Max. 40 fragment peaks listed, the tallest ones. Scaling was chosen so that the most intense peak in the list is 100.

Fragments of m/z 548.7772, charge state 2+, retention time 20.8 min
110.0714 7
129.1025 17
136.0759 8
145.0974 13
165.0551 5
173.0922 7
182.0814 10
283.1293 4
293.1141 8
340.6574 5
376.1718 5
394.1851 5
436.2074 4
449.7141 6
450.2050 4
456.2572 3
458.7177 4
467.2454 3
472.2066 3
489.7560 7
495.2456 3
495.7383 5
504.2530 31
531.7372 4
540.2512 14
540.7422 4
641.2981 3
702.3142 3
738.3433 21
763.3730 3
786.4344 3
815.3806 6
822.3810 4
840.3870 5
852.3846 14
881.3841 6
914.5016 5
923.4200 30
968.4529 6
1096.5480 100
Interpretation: KQQAKMAEY, strong, 90%
PTMs: none
Backbone bonds with an ion: 5 of 8
Residues whose order the peaks leave open: Q3-A4, K5-A7
Fragment matches: immonium Y at 136.0759, y1 at 182.0814, y2-H2O at 293.1141, b4 at 456.2572, y5 at 641.2981, b7 at 786.4344, y7-H2O at 822.3810, y7 at 840.3870, y8 at 968.4529, parent at 1096.5480

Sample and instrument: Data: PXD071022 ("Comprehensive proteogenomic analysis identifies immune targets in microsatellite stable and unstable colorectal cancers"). Biological source: Homo sapiens. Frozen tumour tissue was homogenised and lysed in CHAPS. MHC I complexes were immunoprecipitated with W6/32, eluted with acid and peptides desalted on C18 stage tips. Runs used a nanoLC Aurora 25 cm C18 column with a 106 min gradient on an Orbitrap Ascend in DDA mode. Conditions of this sample: material: primary tumor tissue (colon); clinical group: colorectal adenocarcinoma; extract: HLA class I peptides (W6/32 immunoprecipitation). Digestion protocol: none (no protease). Acquisition instrument: Orbitrap Ascend.